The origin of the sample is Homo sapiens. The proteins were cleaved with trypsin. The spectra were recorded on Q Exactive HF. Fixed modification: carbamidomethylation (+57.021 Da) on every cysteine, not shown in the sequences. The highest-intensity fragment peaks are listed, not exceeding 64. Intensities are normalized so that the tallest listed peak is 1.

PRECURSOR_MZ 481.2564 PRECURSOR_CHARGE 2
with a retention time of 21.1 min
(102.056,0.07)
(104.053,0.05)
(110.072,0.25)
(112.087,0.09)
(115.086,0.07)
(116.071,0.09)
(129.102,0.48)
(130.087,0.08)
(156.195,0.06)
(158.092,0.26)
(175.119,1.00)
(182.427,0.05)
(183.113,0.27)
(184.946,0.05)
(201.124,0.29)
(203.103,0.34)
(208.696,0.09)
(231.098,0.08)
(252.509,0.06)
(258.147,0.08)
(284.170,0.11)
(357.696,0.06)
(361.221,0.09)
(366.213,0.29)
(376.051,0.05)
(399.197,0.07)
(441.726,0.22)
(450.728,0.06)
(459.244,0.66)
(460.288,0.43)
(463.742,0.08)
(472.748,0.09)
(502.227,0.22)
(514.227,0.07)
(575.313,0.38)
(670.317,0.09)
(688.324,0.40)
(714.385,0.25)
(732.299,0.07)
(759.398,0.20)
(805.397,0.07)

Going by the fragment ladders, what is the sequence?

The precursor sits at m/z 481.2564 with charge 2+, so the neutral mass is 960.498 Da.

From a start of water plus a proton (19.018), the y ions read from the C-terminal end:
y1 175.119: +156.101 = R
y3 361.221: +186.102 = tentatively S + V, order unknown
y4 460.288: +99.067 = V
y5 575.313: +115.025 = D
Intact peptide (MH+) less the final y ion: 386.19 = unidentified residues

b ladder, starting at 1.007 for a proton, read from the N-terminus:
b2 231.098: +230.091 = tentatively E + T, or M + V, order unknown
b4 502.227: +271.129 = tentatively D + R, order unknown
b? 688.324: +186.097 = tentatively W, or S + V, order unknown
Delta mass, final b ion to full peptide (MH+ minus water): 255.17 = tentatively R + V, order unknown

Joining the ladders at b 231.098 and y 575.313: 156.10 = R
Joining the ladders at b 688.324 and y 361.221: 87.03 = S
Joining the ladders at b 688.324 and y 175.119: 99.07 = V

The steps fix {230.091}RDVSVR, where a mass stands for residues that they leave open.

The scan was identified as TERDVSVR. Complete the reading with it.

230.091: TE, 230.090 by calculation
The peptide's calculated mass is 960.499 Da.

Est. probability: 0.99
What each peak is:
175.119,y1
361.221,y3
460.288,y4
575.313,y5
366.213,y6²⁺
231.098,b2
502.227,b4
688.324,b6
158.092,y1-NH3
714.385,y6-NH3
357.696,y6-NH3²⁺
670.317,b6-H2O
203.103,a2
472.748,precursor-NH3²⁺
102.056,immonium E
112.087,immonium R-NH3